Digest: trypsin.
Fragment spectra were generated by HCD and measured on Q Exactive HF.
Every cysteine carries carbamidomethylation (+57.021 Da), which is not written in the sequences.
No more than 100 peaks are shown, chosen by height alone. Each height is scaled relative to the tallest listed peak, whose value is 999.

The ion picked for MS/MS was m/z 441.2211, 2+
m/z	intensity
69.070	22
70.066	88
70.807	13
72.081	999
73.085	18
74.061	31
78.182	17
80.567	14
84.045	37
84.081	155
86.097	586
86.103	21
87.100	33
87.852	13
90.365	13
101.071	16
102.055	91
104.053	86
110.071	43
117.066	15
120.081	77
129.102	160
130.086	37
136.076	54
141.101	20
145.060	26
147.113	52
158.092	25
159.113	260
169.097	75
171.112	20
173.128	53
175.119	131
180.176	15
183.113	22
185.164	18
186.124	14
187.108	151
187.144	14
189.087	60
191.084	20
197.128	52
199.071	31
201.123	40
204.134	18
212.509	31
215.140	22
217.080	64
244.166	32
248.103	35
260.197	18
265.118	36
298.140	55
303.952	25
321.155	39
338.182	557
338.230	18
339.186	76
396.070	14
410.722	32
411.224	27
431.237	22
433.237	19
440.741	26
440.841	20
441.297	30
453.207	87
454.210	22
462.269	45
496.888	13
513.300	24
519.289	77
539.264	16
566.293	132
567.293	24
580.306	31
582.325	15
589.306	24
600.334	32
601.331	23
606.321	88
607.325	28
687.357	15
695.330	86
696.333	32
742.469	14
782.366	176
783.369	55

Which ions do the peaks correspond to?
Imm-V 72.081 | Imm-V isotope 73.085 | Imm-E-H2O 84.045 | Imm-L/I 86.097 | Imm-L/I isotope 87.100 | Imm-E 102.055 | Imm-Y 136.076 | y1-NH3 158.092 | a2 159.113 | b2-H2O 169.097 | y1 175.119 | b2 187.108 | internal SE-CO 189.087 | internal SE-H2O 199.071 | internal SE 217.080 | b3-H2O 298.140 | y2-NH3 321.155 | y2 338.182 | y2 isotope 339.186 | y3 453.207 | y3 isotope 454.210 | y4 566.293 | y4 isotope 567.293 | y5 695.330 | y5 isotope 696.333 | y6 782.366 | y6 isotope 783.369

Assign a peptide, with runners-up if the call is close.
{"VSEIDYR": "confident"}

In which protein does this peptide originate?
Nebulin (Neb, A0A571BF58), residues 5532 to 5538.

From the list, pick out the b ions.
b2.